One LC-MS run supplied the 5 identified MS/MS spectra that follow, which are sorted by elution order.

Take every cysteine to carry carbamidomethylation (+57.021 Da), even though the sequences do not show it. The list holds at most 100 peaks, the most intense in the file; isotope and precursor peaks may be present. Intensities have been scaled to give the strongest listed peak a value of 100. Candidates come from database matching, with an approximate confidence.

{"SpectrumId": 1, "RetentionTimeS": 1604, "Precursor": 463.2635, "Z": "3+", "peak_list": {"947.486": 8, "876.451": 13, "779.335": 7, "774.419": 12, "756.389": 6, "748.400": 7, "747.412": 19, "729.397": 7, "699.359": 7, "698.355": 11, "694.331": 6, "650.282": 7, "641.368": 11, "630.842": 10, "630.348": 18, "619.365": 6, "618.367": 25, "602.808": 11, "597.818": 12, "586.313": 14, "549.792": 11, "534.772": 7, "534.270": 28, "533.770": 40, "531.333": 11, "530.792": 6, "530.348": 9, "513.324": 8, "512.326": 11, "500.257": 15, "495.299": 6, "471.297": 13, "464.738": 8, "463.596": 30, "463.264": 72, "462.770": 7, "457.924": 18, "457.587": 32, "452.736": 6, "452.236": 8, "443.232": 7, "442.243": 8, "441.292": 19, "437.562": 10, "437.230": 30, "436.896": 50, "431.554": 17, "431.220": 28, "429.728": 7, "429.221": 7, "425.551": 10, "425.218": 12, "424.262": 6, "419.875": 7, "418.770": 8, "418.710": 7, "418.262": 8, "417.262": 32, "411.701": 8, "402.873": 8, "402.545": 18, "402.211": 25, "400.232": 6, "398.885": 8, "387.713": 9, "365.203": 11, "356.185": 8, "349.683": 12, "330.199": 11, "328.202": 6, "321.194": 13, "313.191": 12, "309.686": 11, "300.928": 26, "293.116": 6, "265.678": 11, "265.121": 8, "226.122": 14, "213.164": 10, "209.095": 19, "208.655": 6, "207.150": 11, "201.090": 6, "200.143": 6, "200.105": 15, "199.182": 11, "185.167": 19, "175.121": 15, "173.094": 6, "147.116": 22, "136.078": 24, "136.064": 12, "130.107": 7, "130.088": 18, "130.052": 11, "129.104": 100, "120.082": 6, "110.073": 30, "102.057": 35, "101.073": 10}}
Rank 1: KAQIAEESDRLK
Confidence: secure, 99%
Assigned peaks: y1 (147.116); y3++ (208.655); y4 (531.333); y5 (618.367); y5++ (309.686); y6 (747.412); y7 (876.451); y8 (947.486); y9++ (530.792); y11++ (630.348); b2 (200.143); b3 (328.202); b4 (441.292); b5 (512.326); b6 (641.368); b6++ (321.194); b8++ (429.221); y1-H2O (129.104); y1-NH3 (130.088); y4-H2O (513.324); y6-H2O (729.397); y6-H2O++ (365.203); y7-H2O++ (429.728); y10-NH3++ (586.313); b4-NH3 (424.262); b5-NH3 (495.299); parent-NH3+++ (457.587); parent+++ (463.264); int AQI (313.191); imm. Q (101.073); imm. E (102.057); y1-H2O M+1 (130.107); parent-NH3+++ M+1 (457.924); parent+++ M+1 (463.596); y5 M+1 (619.365)

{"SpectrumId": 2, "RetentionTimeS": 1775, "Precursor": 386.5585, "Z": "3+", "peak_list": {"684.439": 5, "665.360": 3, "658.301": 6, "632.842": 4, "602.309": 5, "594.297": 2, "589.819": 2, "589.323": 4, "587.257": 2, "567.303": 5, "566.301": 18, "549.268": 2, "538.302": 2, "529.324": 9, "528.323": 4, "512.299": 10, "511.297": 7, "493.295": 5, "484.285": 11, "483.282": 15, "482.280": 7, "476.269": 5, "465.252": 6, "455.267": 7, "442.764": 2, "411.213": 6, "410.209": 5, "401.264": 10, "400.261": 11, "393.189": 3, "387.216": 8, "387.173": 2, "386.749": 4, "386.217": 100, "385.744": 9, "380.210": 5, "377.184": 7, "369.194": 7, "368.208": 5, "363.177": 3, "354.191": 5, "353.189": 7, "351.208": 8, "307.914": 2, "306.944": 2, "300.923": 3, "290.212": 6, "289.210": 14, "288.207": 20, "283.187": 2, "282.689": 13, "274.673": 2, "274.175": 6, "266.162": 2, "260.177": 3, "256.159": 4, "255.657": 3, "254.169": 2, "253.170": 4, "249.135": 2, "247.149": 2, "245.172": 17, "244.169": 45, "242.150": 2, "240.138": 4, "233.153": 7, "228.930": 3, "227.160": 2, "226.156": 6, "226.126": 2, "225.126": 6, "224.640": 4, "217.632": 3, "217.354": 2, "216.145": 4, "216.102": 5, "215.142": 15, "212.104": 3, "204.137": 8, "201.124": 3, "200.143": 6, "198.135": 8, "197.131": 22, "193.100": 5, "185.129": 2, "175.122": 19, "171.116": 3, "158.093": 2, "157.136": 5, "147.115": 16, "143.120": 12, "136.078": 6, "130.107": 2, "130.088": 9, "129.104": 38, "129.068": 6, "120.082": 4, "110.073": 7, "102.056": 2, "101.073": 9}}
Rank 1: KHNLVTNFGK
Confidence: secure, 99%
Assigned peaks: y1 (147.115); y2 (204.137); y3 (351.208); y4 (465.252); y5 (566.301); b2 (266.162); b3 (380.210); b4 (493.295); b4++ (247.149); y1-H2O (129.104); y1-NH3 (130.088); b2-NH3 (249.135); b4-NH3 (476.269); imm. H (110.073); imm. F (120.082); y1-H2O M+1 (130.107); y5 M+1 (567.303)

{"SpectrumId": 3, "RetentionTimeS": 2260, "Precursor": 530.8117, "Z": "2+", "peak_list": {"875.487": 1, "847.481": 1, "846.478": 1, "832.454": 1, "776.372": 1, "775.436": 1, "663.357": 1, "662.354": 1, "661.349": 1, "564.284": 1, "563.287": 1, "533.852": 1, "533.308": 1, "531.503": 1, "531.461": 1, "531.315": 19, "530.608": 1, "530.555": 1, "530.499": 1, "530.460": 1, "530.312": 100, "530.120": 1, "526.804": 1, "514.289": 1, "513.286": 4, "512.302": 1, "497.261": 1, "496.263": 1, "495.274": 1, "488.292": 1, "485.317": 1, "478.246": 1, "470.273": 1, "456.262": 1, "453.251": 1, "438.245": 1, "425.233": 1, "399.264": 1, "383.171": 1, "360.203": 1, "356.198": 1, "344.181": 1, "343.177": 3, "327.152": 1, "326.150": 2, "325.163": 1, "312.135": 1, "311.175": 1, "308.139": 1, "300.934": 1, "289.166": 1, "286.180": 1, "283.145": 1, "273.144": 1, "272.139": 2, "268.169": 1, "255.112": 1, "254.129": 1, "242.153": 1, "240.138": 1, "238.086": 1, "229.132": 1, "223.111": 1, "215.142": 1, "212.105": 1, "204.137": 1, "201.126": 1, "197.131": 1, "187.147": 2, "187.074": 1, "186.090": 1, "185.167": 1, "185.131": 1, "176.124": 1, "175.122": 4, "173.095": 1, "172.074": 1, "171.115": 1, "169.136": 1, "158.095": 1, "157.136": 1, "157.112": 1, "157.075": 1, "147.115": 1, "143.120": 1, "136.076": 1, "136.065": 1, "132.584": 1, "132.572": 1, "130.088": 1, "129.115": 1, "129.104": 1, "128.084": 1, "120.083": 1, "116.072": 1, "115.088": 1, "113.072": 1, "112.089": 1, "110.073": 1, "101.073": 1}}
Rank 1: TIALVGSSGAGK
Confidence: secure, 99%
Assigned peaks: y1 (147.115); y2 (204.137); y7 (563.287); y8 (662.354); y9 (775.436); y10 (846.478); b2 (215.142); b3 (286.180); b4 (399.264); y1-H2O (129.104); y1-NH3 (130.088); b2-H2O (197.131); b3-H2O (268.169); a2 (187.147); y8 M+1 (663.357); y10 M+1 (847.481)

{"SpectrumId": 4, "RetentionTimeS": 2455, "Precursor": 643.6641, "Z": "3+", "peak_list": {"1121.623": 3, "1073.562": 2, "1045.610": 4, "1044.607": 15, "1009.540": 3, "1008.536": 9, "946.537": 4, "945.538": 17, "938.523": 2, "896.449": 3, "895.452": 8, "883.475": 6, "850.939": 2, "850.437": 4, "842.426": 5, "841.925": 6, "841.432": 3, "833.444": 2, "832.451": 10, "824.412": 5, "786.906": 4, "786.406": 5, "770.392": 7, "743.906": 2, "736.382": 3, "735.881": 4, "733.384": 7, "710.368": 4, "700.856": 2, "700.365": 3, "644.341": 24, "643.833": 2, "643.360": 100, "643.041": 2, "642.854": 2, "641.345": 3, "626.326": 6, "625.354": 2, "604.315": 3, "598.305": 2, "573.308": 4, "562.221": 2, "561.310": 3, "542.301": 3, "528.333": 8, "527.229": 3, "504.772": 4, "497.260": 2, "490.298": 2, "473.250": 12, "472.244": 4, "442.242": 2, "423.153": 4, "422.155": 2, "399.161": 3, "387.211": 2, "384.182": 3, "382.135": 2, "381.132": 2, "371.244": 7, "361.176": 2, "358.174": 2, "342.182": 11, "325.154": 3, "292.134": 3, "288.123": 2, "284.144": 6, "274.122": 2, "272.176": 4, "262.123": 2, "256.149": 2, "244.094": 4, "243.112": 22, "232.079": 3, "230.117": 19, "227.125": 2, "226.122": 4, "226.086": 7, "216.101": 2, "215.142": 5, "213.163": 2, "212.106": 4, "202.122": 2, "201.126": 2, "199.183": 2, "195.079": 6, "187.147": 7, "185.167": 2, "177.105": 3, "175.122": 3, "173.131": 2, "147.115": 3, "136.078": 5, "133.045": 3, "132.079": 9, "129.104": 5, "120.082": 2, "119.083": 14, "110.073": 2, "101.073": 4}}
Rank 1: TQQTADYILANHSDVPR
Confidence: secure, 99%
Assigned peaks: y1 (175.122); y2 (272.176); y3 (371.244); y5 (573.308); y6 (710.368); y7 (824.412); y8 (895.452); y9 (1008.536); y9++ (504.772); y10 (1121.623); y10++ (561.310); y12++ (700.365); y13++ (735.881); y14++ (786.406); y15++ (850.437); b2 (230.117); b3 (358.174); y15-H2O++ (841.432); y15-NH3++ (841.925); b2-H2O (212.106); a2 (202.122); int TAD (288.123); imm. Q (101.073); imm. H (110.073); imm. Y (136.078); y13++ M+1 (736.382); y14++ M+1 (786.906); y15-NH3++ M+1 (842.426); y15++ M+1 (850.939); y8 M+1 (896.449); y9 M+1 (1009.540)
Another precursor seems to contribute: NQVLVNETELK (2+), giving y1 (147.115); b2 (243.112); b3 (342.182); y4 (490.298); y6 (733.384); y7 (832.451); y8 (945.538); y9 (1044.607)

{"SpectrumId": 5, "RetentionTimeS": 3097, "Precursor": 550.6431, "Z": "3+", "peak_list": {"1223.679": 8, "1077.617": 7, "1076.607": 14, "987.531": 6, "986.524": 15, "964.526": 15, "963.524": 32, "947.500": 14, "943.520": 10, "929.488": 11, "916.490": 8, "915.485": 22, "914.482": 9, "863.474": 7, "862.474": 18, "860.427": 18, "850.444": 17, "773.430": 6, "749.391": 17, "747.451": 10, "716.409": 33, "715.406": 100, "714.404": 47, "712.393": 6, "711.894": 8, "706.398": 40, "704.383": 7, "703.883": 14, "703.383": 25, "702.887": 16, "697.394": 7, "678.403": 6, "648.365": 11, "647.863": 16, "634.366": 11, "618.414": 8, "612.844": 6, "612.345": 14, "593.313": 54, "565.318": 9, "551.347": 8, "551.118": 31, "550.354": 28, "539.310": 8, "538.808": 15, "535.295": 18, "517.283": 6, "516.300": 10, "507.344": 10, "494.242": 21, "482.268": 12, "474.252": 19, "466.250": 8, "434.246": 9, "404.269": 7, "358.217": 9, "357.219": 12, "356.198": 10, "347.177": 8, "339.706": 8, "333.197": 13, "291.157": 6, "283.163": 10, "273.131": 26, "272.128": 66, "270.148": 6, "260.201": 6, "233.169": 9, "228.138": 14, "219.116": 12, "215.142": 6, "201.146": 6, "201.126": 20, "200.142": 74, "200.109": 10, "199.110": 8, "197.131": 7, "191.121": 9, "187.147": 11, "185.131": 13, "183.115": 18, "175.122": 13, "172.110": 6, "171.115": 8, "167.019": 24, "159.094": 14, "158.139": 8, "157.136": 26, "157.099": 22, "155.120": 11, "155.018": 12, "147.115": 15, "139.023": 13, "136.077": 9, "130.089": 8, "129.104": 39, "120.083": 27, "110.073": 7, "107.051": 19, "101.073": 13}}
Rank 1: NLQAFLTDETLTKR
Confidence: secure, 99%
Assigned peaks: y1 (175.122); y3 (404.269); y6 (747.451); y7 (862.474); y8 (963.524); y8++ (482.268); y9 (1076.607); y9++ (538.808); y10 (1223.679); y10++ (612.345); y11++ (647.863); y12++ (711.894); b2 (228.138); b3 (356.198); y12-H2O++ (702.887); y12-NH3++ (703.383); a2 (200.142); int QAF (347.177); imm. Q (101.073); imm. F (120.083); a2 M+1 (201.146); y9++ M+1 (539.310); y10++ M+1 (612.844); y11++ M+1 (648.365); y12-NH3++ M+1 (703.883); y12-NH3++ M+2 (704.383); y12++ M+1 (712.393); y7 M+1 (863.474); y8 M+1 (964.526); y9 M+1 (1077.617)
Another precursor seems to contribute: AGDHLVLPTDVTTWK (3+), giving y1 (147.115); y2 (333.197); y3 (434.246); b5 (494.242); y4 (535.295); b6 (593.313); y5 (634.366); b7 (706.398); y6 (749.391); y7 (850.444); y8 (947.500)

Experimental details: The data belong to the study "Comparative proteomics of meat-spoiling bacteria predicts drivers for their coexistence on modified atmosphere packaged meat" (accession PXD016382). Sample details: material: bacterial cells; medium: meat simulation medium; time: exponential growth phase. The protease here was trypsin. For these measurements the instrument was Q Exactive HF-X and fragmentation was done by HCD.